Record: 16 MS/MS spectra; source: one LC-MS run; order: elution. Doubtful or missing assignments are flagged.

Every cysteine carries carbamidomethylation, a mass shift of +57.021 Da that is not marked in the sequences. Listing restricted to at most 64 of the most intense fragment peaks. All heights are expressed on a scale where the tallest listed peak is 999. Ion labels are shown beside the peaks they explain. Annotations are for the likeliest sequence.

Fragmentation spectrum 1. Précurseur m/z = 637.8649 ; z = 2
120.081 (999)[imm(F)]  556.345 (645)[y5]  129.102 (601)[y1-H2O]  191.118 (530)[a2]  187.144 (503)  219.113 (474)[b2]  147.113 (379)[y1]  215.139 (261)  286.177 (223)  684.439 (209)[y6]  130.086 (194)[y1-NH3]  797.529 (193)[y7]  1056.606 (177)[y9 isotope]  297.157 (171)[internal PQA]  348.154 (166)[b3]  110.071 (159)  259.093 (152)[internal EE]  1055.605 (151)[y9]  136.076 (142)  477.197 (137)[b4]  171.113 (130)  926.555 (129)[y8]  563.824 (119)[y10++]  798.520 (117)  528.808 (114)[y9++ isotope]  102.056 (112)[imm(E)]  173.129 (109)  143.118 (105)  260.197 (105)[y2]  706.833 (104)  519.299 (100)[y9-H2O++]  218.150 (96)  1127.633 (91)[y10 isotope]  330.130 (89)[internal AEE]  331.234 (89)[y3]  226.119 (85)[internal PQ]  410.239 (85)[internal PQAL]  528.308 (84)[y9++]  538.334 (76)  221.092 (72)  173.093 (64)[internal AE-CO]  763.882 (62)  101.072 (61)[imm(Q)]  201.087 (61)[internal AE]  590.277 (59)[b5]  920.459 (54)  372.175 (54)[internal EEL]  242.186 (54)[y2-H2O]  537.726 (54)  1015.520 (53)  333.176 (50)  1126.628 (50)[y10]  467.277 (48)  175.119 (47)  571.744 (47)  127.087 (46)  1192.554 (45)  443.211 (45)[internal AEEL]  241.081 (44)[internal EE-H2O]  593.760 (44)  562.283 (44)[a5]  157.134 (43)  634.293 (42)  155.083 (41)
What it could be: {"FAEELKPQALK picked at isotope +1": 0.99}

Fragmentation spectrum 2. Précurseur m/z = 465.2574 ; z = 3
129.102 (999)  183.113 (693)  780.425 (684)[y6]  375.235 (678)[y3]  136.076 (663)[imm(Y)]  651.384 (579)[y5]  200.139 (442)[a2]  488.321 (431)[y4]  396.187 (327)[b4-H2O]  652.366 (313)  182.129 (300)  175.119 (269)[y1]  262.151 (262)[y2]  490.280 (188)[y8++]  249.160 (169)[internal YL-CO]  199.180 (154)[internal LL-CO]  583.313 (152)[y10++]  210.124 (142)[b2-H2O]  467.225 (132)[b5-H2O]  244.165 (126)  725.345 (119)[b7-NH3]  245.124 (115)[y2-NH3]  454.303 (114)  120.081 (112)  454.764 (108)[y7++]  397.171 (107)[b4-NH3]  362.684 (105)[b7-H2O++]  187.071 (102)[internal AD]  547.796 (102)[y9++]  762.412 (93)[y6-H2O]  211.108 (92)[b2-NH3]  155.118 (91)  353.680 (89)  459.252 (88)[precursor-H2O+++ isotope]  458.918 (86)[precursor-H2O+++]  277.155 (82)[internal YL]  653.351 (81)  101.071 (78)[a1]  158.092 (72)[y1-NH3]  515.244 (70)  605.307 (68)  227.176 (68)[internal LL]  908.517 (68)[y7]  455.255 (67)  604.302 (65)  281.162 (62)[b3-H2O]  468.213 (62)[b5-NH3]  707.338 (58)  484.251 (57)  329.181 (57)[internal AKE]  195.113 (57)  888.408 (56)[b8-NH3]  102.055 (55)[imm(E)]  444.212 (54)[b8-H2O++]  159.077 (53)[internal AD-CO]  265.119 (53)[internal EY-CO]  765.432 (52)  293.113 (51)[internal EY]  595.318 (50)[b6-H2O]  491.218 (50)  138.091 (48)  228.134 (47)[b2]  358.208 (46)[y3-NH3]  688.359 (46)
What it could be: {"QVADAKEYLLSR picked at isotope +1": 0.99}

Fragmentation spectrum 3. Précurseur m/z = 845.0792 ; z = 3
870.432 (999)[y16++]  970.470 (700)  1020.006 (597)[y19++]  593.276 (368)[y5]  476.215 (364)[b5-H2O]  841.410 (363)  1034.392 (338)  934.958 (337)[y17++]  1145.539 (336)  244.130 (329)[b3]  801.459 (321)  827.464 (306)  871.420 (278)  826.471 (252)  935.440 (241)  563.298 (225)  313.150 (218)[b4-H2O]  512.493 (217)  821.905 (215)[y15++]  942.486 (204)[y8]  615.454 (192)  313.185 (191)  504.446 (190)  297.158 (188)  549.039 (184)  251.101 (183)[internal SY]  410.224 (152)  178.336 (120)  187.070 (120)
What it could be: {"SGVSYVAEPGGSIRDDHVIATCNK picked at isotope +1": 0.90}

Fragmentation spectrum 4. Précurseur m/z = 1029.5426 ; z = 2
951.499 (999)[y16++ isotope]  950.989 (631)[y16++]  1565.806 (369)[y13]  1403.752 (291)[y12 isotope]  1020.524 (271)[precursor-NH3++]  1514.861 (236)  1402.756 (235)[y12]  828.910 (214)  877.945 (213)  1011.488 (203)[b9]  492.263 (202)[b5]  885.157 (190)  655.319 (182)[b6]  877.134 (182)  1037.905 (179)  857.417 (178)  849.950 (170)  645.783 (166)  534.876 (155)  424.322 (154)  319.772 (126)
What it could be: {"GVPTHYVQELSDRETVVK picked at isotope +1": 0.60}

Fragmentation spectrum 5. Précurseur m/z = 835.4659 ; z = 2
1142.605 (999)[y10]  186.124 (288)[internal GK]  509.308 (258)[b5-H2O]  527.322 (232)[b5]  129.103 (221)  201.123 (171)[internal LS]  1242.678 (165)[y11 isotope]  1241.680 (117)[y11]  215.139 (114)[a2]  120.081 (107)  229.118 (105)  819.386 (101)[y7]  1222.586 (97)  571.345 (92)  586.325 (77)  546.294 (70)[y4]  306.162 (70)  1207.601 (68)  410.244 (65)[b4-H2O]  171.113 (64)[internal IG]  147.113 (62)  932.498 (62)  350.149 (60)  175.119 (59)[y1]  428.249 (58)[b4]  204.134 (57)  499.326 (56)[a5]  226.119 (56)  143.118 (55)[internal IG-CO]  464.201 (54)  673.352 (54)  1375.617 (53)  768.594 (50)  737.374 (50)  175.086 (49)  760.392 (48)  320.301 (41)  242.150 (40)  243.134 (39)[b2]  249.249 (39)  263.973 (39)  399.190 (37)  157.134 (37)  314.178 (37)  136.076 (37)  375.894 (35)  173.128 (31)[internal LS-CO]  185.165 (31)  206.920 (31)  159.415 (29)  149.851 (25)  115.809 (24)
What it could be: {"EIGKVPLLSADEEIR picked at isotope +1": 0.90}

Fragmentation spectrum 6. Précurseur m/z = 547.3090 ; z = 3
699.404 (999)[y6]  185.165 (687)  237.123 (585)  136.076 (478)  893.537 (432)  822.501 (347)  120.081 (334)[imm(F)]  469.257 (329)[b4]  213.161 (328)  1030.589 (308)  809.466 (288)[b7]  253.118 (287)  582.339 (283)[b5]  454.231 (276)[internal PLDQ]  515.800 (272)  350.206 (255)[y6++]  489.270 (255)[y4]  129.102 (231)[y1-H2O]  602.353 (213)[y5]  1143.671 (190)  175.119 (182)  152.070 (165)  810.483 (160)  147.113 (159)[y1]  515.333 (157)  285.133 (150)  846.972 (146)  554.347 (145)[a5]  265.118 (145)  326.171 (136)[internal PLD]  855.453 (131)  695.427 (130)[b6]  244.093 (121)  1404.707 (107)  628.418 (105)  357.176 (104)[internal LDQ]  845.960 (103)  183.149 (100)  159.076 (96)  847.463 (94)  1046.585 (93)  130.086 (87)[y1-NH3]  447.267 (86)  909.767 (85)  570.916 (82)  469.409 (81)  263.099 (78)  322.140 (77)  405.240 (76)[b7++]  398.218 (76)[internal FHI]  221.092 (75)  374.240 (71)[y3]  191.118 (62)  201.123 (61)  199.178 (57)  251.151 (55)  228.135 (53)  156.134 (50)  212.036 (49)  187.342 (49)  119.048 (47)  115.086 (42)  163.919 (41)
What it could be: {"LAFHIINMPLDQVK picked at isotope +1": 0.99}

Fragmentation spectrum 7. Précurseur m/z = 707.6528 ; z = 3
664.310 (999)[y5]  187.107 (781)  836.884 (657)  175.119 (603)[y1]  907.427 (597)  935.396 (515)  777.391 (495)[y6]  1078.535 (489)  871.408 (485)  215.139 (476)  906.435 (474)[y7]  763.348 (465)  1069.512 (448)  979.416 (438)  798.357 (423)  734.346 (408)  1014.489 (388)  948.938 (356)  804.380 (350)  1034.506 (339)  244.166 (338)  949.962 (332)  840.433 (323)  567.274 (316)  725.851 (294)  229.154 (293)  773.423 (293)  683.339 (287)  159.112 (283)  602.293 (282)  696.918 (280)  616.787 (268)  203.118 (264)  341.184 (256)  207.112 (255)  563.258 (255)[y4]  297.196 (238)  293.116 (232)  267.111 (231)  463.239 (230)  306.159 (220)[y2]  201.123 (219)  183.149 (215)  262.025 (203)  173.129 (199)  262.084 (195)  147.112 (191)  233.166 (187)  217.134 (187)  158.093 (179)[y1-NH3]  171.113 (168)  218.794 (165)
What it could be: {"FMN(deam)ALTEDGAYEITQEMR picked at isotope +1": 0.70, "FMNALTEDGAYEITQEMR picked at isotope +2": 0.20}
Deamidation and a 13C precursor both add about 1 Da.

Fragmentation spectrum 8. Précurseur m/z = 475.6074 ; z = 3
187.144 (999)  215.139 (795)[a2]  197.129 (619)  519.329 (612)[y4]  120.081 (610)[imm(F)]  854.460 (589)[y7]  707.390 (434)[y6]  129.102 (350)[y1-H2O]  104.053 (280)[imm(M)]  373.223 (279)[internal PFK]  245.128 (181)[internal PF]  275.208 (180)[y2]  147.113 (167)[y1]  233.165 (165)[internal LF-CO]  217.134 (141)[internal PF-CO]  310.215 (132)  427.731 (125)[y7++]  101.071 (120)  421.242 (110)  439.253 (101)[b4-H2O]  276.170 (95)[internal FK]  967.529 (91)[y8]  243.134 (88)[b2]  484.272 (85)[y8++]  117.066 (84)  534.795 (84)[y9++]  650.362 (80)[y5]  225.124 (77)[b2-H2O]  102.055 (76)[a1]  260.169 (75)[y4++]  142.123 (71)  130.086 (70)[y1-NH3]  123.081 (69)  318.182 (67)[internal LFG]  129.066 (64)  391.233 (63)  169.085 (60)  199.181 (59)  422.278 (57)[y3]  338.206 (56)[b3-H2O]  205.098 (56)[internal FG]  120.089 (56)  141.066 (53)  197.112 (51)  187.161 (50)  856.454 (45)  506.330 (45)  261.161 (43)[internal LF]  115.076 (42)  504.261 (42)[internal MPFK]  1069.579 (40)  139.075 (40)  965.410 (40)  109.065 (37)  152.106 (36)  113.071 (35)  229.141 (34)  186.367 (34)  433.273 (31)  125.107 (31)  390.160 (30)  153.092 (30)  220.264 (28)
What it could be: {"ELLTLFGMPFKK picked at isotope +1": 0.99}

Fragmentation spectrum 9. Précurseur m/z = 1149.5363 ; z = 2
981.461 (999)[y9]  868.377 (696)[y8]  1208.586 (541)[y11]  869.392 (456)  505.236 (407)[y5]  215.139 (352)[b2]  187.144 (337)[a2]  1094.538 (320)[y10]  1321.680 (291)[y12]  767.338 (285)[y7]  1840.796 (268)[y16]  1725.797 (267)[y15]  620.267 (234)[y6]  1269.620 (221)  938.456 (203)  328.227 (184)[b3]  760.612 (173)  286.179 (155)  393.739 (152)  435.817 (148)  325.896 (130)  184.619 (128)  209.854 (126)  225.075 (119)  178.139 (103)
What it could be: {"TILEDDCELNILTFDSEGGR picked at isotope +1": 0.99}

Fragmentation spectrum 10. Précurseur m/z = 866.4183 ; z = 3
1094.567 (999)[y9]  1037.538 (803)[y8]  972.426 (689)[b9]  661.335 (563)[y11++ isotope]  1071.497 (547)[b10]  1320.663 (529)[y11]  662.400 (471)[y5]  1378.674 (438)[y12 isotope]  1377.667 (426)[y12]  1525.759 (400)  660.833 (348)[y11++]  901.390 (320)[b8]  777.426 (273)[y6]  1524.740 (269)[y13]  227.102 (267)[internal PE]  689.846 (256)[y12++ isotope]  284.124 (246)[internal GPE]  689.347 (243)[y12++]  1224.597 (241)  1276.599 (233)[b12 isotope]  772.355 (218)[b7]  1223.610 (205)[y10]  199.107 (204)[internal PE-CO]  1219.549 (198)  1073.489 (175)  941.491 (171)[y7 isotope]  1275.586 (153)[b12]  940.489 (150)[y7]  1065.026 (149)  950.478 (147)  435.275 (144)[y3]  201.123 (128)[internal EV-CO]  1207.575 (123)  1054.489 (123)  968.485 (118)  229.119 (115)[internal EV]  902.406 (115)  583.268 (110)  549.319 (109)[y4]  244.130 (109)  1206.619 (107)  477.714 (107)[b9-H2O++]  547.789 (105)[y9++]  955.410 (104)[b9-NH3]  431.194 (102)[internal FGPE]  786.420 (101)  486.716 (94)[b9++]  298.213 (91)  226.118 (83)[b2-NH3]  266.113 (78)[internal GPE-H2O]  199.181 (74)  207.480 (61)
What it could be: {"KNEGDEVEAVFGPEGPYDLNFIR picked at isotope +2": 0.99}

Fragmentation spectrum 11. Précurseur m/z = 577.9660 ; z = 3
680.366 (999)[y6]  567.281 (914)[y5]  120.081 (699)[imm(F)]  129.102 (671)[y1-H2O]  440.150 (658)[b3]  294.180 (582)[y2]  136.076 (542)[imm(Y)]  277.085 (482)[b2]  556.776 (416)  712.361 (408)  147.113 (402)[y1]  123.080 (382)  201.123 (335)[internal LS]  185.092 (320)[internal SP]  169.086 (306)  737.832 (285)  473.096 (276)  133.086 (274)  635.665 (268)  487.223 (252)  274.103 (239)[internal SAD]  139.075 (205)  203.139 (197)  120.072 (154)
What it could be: {"M(ox)EYILSPSILSADFK picked at isotope +2": 0.90}

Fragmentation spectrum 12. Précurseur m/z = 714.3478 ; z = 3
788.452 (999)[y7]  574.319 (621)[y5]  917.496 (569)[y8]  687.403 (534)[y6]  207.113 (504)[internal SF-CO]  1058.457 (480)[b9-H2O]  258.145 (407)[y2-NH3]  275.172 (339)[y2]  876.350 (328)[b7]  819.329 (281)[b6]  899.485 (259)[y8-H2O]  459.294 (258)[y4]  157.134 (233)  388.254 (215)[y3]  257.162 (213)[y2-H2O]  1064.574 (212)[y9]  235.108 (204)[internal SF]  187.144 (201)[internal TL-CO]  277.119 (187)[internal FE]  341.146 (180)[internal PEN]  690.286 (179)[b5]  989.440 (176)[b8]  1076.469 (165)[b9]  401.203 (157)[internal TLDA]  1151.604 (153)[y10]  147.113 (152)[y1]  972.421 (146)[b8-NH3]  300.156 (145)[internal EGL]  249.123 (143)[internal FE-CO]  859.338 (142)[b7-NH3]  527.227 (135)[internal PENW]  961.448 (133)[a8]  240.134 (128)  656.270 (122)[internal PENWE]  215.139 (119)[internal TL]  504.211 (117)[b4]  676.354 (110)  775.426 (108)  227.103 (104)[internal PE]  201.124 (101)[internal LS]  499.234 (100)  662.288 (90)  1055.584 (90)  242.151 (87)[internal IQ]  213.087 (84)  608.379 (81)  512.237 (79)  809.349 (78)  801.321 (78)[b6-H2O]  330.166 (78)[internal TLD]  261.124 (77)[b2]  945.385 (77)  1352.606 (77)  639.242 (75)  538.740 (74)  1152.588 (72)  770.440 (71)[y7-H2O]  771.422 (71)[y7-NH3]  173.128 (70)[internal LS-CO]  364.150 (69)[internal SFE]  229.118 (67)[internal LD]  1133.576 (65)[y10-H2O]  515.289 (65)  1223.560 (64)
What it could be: {"YPENWEGLSFETLDAIQK picked at isotope +1": 0.99}

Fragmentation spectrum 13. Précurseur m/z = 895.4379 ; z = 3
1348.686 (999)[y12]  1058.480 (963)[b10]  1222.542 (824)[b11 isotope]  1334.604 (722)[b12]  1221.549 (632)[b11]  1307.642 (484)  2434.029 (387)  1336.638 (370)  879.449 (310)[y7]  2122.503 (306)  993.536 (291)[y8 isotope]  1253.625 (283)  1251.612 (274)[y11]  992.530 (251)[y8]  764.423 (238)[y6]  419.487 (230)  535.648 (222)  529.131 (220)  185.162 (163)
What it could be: {"VRIEEGGDSDYLPGAMIDVLEFEK picked at isotope +2": 0.90}

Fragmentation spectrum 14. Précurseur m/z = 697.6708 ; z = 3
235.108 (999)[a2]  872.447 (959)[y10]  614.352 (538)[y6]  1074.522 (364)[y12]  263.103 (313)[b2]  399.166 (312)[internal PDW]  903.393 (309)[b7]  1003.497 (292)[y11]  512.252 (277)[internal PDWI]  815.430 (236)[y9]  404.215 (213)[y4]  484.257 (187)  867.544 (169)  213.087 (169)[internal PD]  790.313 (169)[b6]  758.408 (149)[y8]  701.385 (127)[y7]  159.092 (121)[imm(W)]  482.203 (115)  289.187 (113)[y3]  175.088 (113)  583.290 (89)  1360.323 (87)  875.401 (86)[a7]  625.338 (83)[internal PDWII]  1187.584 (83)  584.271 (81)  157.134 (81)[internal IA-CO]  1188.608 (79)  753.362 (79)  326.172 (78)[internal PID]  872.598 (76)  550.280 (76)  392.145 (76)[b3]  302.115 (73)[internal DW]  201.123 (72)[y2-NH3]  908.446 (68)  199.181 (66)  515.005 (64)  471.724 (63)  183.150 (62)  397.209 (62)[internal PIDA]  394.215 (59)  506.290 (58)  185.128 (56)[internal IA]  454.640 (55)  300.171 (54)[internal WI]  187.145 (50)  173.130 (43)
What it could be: {"DFEPDWIIAMGGGSPIDAAK picked at isotope +1": 0.99}

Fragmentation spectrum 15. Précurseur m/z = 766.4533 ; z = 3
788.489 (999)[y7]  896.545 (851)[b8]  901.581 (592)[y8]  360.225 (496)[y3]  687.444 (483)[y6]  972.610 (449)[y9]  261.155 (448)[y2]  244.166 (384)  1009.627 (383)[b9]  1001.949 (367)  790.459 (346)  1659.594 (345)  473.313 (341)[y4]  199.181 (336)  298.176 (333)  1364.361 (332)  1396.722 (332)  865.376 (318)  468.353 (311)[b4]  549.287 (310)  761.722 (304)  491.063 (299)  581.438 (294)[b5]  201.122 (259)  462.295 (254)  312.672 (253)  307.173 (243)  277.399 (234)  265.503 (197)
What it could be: {"KLLIIAEDIEGEALTTLIVNK picked at isotope +1": 0.99}

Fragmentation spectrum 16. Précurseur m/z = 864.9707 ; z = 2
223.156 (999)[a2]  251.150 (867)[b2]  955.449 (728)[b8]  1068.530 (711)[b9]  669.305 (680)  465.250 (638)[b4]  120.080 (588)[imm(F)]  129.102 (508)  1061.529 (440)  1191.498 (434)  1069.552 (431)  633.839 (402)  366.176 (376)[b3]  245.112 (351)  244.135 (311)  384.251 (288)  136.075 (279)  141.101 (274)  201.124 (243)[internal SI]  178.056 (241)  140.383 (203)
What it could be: {"HIDVVFDEIKSILEA picked at isotope +1": 0.75}

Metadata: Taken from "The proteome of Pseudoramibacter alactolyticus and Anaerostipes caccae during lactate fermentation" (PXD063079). Species in the dataset: Anaerostipes caccae and Pseudoramibacter alactolyticus. The sample: material: cells; time: mid-exponential phase. The digesting enzyme was trypsin. Spectra from Q Exactive, fragmentation method HCD.